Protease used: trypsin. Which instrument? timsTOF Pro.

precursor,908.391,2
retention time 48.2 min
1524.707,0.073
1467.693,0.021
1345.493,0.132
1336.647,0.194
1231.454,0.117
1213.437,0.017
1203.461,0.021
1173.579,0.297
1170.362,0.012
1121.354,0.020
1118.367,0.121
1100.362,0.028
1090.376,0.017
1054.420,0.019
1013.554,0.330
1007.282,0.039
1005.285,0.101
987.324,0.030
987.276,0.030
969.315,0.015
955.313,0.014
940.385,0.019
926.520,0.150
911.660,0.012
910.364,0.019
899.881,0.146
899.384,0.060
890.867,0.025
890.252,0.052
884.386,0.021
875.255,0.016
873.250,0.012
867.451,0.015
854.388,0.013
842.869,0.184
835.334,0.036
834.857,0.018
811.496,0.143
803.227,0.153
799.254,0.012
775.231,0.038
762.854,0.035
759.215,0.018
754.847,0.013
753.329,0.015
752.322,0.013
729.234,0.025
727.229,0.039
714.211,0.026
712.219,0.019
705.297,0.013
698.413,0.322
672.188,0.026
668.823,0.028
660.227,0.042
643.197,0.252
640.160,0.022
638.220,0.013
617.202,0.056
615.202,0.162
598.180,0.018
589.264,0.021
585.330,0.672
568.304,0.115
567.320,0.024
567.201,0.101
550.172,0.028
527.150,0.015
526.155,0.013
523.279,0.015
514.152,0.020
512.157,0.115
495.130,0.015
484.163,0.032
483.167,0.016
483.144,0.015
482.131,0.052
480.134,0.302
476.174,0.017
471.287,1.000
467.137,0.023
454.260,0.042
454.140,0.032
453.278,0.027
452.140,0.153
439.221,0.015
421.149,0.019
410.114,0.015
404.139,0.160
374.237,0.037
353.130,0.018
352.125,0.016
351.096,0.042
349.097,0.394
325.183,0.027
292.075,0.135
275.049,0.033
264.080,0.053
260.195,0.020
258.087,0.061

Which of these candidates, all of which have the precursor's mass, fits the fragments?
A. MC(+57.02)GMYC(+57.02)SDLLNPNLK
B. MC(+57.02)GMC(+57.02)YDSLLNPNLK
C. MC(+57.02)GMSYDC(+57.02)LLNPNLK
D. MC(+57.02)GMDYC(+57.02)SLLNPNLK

A.

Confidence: high, 99%
Peak assignments: 471.287 y4, 585.330 y5, 349.097 b3, 1013.554 y9, 698.413 y6, 480.134 b4, 1173.579 y10, 643.197 b5, 1336.647 y11, 842.869 y14++, 615.202 a5, 452.140 a4, 803.227 b6, 926.520 y8, 899.881 precursor-NH3++, 811.496 y7, 292.075 b2, 1345.493 b11, 1118.367 b9, 1231.454 b10, 568.304 y5-NH3, 512.157 internal C(+57.02)GMY, 1005.285 b8, 1524.707 y13, 899.384 precursor-H2O++, 264.080 a2, 890.252 b7, 454.260 y4-NH3, 775.231 a6, 374.237 y3, 762.854 y13++, 987.276 b8-H2O, 668.823 y11++, 1100.362 b9-H2O, 325.183 internal LNP, 453.278 y4-H2O, 1203.461 a10, 1467.693 y12, 260.195 y2, 476.174 internal C(+57.02)SDL, 1213.437 b10-H2O, 1090.376 a9, 526.155 internal YC(+57.02)SD